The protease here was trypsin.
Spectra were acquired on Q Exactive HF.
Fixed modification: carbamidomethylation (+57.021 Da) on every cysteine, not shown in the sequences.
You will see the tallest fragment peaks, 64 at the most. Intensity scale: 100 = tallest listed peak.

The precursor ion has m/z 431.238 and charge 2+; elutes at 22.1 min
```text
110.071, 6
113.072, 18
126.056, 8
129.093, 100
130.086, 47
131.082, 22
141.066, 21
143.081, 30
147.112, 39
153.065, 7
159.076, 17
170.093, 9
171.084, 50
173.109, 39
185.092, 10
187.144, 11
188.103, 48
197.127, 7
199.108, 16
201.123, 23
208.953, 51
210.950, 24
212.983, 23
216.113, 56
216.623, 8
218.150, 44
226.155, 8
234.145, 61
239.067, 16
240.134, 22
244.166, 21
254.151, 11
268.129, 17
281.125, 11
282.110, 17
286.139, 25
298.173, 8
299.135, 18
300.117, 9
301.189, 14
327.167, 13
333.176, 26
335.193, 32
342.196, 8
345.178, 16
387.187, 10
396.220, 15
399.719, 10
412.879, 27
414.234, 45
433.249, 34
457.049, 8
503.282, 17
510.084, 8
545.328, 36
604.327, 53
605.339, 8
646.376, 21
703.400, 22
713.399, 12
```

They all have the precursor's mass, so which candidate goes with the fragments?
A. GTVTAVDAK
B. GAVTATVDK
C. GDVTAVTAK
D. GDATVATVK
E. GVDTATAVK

GTVTAVDAK, choice A. Matches among the b and y ions: 8 for A, 1 for B, 2 for C, 1 for D and 1 for E.

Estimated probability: 99%
Annotation: 604.327: y6, 130.086: y1-NH3, 414.234: y4-H2O, 218.150: y2, 147.112: y1, 333.176: y3, 286.139: internal-AVD, 201.123: y2-NH3, 131.082: a2, 703.400: y7, 240.134: b3-H2O, 141.066: b2-H2O, 503.282: y5, 159.076: b2, 387.187: internal-TAVD, 216.623: y4²⁺